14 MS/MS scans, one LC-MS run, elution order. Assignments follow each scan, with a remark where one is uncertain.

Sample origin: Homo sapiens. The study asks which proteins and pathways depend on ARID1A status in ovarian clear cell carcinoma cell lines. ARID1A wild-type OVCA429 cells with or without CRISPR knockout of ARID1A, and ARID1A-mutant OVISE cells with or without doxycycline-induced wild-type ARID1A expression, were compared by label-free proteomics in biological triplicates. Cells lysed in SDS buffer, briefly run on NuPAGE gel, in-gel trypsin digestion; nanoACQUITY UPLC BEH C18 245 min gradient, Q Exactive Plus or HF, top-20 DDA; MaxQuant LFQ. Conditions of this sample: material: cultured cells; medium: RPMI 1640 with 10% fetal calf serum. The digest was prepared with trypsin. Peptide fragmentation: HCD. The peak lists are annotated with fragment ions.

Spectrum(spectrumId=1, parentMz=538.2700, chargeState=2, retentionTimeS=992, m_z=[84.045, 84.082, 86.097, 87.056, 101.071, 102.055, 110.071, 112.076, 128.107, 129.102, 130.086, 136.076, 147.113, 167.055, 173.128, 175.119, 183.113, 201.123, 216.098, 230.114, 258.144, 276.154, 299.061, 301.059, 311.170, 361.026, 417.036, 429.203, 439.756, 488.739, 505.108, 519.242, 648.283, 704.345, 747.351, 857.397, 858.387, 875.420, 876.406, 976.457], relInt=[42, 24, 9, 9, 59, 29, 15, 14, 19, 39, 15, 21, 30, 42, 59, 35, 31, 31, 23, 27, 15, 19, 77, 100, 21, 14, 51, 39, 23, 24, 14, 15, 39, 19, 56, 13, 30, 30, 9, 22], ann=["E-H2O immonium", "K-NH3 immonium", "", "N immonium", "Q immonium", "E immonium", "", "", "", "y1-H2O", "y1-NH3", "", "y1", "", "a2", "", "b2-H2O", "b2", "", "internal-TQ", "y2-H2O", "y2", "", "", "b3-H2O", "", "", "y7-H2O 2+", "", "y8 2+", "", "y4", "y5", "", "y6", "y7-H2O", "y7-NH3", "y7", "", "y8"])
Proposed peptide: VTQVENEEK [fairly confident]
Protein: Nuclear envelope integral membrane protein 1 (NEMP1, O14524); Residues: 95-103; Organism: Homo sapiens

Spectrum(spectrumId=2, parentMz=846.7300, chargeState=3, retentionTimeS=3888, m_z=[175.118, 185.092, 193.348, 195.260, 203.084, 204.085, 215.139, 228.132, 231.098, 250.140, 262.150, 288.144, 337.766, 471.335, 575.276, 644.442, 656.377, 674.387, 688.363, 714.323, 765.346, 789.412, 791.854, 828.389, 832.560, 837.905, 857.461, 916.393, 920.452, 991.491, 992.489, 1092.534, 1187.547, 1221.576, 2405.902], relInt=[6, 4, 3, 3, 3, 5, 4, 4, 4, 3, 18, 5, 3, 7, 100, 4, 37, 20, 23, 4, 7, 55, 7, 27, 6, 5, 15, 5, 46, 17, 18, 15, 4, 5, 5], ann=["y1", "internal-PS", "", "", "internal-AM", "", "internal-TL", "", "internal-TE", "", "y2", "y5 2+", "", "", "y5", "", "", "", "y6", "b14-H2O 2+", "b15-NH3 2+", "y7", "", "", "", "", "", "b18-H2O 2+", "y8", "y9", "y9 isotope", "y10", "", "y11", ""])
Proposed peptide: IKDDGPSQSESATETAMTLPSESR via the M+1 peak [fairly confident]
Protein: Leucine-rich repeat-containing protein 40 (LRRC40, Q9H9A6); Residues: 369-392; Organism: Homo sapiens

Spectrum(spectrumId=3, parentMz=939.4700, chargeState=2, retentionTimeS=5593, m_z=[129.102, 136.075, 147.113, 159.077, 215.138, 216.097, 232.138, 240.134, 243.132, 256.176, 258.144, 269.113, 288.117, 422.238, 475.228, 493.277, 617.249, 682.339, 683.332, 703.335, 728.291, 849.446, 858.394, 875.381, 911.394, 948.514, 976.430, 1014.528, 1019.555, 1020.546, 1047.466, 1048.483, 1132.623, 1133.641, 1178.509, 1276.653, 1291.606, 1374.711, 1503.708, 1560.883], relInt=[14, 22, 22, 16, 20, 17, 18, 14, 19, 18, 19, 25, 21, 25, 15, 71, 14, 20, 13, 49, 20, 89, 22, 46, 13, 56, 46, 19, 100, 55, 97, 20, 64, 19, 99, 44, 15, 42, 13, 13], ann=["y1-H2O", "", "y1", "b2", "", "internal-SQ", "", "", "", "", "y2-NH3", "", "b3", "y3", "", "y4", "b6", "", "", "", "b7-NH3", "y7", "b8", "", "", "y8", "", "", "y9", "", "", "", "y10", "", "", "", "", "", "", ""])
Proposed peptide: TGESQNQLAVDQIAFQK via the M+1 peak [fairly confident]
Protein: Fanconi anemia group D2 protein (FANCD2, Q9BXW9); Residues: 61-77; Organism: Homo sapiens

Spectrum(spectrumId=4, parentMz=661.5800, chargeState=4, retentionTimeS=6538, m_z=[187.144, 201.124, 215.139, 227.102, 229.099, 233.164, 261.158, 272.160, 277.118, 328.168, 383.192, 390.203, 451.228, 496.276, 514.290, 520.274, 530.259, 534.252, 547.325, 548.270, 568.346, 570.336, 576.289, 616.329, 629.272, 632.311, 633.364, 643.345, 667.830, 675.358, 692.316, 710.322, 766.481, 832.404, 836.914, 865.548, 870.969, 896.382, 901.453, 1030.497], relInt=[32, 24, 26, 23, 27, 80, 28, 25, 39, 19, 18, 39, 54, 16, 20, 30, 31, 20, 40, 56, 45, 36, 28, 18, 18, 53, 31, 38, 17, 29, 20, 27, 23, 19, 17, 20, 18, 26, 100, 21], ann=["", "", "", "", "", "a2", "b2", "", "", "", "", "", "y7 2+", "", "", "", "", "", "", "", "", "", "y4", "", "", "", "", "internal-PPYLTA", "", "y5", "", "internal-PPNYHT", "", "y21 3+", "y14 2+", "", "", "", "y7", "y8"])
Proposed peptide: FIPPNYHTPPYLTAEPEVTYHR via the M+1 peak [leaning]; FIPPN[Deamidated]YHTPPYLTAEPEVTYHR [doubtful]
Protein: [Pyruvate dehydrogenase [acetyl-transferring]]-phosphatase 1, mitochondrial (PDP1, Q9P0J1); Residues: 384-405; Organism: Homo sapiens

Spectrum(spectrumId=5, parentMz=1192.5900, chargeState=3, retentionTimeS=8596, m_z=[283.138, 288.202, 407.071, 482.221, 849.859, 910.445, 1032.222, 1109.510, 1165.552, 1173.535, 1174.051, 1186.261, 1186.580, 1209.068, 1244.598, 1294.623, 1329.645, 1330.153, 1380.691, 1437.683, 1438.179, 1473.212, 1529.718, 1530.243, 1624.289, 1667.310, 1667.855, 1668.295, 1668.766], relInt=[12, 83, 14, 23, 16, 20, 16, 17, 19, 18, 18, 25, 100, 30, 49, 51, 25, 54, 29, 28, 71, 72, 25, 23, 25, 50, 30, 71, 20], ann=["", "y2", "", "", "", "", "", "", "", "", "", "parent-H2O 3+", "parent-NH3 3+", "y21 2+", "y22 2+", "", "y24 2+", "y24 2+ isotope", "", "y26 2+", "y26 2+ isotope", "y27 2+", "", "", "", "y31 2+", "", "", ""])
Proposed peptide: QISSTLADTAVAAQVNGEPYDLERPLETDSDLR via the M+1 peak [tentative]

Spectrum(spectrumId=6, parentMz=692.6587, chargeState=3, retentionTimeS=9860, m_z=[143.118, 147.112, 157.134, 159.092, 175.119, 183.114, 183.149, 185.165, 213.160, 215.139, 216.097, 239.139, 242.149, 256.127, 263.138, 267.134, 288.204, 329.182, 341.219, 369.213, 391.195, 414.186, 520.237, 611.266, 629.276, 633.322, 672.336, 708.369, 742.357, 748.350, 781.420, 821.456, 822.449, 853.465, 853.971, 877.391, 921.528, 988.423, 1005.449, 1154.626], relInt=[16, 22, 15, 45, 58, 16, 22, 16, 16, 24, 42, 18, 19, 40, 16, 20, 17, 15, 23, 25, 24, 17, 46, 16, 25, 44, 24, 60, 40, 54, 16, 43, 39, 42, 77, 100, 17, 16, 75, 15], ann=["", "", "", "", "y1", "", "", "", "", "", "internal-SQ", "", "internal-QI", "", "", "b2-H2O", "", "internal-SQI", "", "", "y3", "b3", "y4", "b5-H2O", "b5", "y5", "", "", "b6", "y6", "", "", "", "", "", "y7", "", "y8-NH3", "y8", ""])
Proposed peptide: [Acetyl]-ELESQISELQEDLESER [confident]
Protein: Myosin-9 (MYH9, P35579); Residues: 1108-1124; Organism: Homo sapiens

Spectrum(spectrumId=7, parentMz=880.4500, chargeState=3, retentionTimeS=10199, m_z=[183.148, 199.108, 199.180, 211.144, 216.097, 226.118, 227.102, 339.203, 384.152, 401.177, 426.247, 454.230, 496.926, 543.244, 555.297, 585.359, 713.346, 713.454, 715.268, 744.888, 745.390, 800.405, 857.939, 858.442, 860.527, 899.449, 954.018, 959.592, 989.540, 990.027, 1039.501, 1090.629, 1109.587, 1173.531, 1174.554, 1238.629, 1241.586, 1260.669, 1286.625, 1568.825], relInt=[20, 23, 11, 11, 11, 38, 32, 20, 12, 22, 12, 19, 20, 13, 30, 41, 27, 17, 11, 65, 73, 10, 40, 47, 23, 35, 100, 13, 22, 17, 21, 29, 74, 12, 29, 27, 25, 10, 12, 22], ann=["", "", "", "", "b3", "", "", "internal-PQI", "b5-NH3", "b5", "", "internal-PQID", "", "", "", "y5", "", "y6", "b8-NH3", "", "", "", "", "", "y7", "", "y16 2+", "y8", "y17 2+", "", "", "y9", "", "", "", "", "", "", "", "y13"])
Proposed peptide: GGTNAEMAPQIDYTVMVFKPIVEK via the M+1 peak [fairly confident]
Protein: RNA 3'-terminal phosphate cyclase (RTCA, O00442); Residues: 123-146; Organism: Homo sapiens

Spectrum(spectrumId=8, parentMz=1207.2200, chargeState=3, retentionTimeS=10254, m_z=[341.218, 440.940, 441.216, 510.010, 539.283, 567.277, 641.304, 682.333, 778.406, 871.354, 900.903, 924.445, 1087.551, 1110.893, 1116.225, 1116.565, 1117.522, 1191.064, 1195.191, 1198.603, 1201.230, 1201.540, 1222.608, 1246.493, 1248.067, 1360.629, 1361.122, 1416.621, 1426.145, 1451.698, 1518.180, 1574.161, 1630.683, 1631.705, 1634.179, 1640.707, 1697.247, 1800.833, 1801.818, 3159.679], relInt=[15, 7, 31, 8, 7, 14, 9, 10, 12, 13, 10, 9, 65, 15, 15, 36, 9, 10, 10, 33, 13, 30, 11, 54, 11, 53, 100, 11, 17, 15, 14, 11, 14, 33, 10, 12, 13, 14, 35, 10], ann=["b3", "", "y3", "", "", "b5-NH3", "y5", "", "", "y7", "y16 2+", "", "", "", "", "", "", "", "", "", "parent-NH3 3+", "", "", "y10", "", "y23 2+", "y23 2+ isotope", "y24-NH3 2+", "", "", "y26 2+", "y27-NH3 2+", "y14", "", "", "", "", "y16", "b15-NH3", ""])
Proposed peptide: QVINEGEEPENFFWVGIGAQKPYDDDAEYMK via the M+1 peak [fairly confident]
Protein: Protein flightless-1 homolog (FLII, Q13045); Residues: 1132-1162; Organism: Homo sapiens

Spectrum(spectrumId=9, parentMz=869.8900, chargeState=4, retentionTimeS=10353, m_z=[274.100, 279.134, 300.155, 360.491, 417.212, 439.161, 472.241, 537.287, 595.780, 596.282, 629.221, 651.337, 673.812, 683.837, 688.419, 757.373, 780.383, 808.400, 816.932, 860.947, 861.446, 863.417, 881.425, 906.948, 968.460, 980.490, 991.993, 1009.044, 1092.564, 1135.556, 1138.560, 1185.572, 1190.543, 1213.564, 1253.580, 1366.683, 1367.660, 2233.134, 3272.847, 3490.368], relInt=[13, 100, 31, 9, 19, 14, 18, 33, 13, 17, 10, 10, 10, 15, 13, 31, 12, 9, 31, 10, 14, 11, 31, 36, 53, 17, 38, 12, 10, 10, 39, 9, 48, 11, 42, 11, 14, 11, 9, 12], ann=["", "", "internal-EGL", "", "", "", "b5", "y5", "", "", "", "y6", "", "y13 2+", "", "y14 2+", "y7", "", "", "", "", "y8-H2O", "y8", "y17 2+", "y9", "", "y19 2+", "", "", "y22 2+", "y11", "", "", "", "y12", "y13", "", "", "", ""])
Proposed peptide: LSEAAC[Carbamidomethyl]EDEDSASEGLGELFLDGLSTENPHGAR [fairly confident]
Protein: Tetratricopeptide repeat protein 4 (TTC4, O95801); Residues: 233-265; Organism: Homo sapiens

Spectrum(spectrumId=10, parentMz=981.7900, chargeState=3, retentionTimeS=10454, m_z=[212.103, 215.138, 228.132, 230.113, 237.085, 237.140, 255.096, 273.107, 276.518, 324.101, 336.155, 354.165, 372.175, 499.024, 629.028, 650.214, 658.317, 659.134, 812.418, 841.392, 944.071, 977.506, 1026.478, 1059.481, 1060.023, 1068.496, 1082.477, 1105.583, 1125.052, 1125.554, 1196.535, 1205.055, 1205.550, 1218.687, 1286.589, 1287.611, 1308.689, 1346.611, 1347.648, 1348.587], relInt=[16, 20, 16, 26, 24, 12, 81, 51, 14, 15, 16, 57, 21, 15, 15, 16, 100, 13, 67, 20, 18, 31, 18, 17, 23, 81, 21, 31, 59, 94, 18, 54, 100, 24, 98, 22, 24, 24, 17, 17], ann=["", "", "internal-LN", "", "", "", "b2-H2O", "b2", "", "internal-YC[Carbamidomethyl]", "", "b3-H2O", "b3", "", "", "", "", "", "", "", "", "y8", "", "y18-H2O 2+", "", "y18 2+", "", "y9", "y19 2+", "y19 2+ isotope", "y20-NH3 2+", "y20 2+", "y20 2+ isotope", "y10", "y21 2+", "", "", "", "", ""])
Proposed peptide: [Acetyl]-ETVYC[Carbamidomethyl]LNDDDETEVLKEDIIQGFR [fairly confident]
Protein: X-ray repair cross-complementing protein 5 (XRCC5, P13010); Residues: 292-315; Organism: Homo sapiens

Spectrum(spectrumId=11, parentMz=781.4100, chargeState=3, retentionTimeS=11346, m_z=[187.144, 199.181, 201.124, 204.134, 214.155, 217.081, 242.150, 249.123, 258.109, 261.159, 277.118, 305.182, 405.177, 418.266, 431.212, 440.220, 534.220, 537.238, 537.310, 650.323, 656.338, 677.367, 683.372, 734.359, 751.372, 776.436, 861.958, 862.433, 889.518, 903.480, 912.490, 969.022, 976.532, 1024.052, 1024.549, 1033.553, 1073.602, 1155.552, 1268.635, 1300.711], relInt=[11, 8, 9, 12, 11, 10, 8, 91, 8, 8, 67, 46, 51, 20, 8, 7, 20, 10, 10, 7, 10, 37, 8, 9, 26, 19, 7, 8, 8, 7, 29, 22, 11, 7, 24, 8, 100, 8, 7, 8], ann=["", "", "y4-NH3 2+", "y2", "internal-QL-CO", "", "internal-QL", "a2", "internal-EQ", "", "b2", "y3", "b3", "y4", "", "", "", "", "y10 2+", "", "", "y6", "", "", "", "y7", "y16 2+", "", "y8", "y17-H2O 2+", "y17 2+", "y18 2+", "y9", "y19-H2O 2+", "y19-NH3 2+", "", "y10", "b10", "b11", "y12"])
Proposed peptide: FEQLTLDGHNLPSLVC[Carbamidomethyl]VITGK via the M+1 peak [fairly confident]
Protein: Chitobiosyldiphosphodolichol beta-mannosyltransferase (ALG1, Q9BT22); Residues: 302-322; Organism: Homo sapiens

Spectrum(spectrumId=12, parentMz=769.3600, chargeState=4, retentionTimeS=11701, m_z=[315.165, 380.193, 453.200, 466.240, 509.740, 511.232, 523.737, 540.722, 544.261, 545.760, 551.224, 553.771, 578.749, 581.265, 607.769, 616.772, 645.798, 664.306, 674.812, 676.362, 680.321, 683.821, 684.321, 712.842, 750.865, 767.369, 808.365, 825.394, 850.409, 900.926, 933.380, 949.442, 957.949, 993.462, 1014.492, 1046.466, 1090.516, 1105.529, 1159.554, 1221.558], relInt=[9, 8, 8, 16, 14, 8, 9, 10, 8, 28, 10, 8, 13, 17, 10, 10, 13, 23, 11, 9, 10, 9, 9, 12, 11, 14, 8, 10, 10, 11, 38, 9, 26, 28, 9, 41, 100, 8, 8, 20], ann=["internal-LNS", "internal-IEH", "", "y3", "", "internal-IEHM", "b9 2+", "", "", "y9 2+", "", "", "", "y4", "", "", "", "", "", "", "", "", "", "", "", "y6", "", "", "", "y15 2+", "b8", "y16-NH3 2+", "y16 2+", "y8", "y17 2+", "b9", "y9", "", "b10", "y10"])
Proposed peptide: ANDHQGFYLLNSIIEHMPPESVDQYR via the M+1 peak [fairly confident]
Protein: Exportin-2 (CSE1L, P55060); Residues: 742-767; Organism: Homo sapiens

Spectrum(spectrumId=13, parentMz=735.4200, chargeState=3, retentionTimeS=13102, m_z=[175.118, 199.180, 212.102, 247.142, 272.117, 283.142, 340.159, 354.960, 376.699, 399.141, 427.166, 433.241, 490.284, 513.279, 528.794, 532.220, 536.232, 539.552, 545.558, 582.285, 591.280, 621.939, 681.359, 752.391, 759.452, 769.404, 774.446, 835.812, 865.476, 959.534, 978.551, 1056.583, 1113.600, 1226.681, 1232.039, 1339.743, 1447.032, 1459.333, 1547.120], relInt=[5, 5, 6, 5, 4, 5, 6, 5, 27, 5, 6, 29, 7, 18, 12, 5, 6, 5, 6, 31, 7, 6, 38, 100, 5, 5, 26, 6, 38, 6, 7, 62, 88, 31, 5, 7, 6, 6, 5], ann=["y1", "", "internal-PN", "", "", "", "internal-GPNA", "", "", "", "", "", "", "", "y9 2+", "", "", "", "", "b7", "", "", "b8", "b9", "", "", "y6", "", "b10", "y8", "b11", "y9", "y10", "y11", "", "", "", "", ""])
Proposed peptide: [Acetyl]-PTGGVGAVALLIGPNAPLIFER [fairly confident]
Protein: Hydroxymethylglutaryl-CoA synthase, cytoplasmic (HMGCS1, Q01581); Residues: 170-191; Organism: Homo sapiens

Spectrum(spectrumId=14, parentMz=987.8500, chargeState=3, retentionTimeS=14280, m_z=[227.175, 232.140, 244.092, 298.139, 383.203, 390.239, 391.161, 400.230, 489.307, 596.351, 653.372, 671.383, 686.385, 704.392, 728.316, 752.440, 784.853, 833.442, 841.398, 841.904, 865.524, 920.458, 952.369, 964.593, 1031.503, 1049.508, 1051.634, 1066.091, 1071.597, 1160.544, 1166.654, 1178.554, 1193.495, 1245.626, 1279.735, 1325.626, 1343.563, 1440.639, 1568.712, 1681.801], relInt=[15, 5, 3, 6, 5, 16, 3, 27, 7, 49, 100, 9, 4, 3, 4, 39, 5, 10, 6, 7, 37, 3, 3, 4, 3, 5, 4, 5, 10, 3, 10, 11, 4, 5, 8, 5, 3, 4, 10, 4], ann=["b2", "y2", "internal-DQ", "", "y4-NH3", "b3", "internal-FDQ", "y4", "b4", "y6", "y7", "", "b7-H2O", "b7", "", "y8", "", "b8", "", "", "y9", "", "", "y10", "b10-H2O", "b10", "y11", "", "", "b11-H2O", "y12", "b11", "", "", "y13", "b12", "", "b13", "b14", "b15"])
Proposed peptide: IIYVGSAESEEFDQILDSVLVGPVPAGR via the M+1 peak [fairly confident]
Protein: Histone chaperone ASF1B (ASF1B, Q9NVP2); Residues: 42-69; Organism: Homo sapiens